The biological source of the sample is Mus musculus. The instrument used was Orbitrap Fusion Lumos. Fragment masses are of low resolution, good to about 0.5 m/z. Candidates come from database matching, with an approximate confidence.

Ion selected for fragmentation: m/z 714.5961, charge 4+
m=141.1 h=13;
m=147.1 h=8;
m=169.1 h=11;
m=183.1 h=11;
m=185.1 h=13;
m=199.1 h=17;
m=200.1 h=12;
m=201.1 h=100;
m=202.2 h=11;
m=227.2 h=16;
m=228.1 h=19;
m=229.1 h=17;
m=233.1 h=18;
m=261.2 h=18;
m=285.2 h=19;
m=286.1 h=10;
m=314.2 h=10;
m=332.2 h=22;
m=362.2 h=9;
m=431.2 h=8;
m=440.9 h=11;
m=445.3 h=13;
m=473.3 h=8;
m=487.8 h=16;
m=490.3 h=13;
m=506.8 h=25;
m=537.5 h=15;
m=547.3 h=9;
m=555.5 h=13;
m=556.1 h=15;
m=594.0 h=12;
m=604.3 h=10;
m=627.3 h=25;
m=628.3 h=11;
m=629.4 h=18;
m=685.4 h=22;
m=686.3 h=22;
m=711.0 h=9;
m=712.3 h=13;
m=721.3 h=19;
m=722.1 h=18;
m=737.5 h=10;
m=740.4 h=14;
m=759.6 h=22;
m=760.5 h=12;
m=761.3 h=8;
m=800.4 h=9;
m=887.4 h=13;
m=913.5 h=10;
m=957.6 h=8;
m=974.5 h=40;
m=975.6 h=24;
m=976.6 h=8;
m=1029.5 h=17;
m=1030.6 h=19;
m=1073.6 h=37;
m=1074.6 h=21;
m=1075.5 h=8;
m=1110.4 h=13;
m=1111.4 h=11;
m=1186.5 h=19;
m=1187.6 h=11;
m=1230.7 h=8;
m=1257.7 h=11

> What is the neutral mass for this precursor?
2854.355 Da = 4 × (m/z − 1.00728).

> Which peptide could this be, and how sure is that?
DLPAM[Oxidation]DKDSFSDPYAIVSFLHQSQK
Certainty: near certain

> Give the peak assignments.
a2 (201.1); y8 (974.5); y9 (1073.6); y5 (627.3); y8 isotope (975.6); y13++ (759.6); y9 isotope (1074.6); y10 (1186.5); y11++ (629.4); y8++ (487.8); y9++ (537.5); y6 (740.4); y4 (490.3); y7 (887.4); y10++ (594.0); y10 isotope (1187.6); y5 isotope (628.3); y11 (1257.7); y5++ (314.2); y3 (362.2); y12++ (711.0); y1 (147.1)

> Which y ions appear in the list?
y1, y3, y4, y5, y6, y7, y8, y9, y10, y11, y12 and y13.

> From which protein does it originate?
Dysferlin (Dysf, Q9ESD7), residues 1173 to 1197.

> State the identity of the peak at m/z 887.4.
Peak at m/z 887.4, assigned y7: the last 7 residues (FLHQSQK), charge 1+.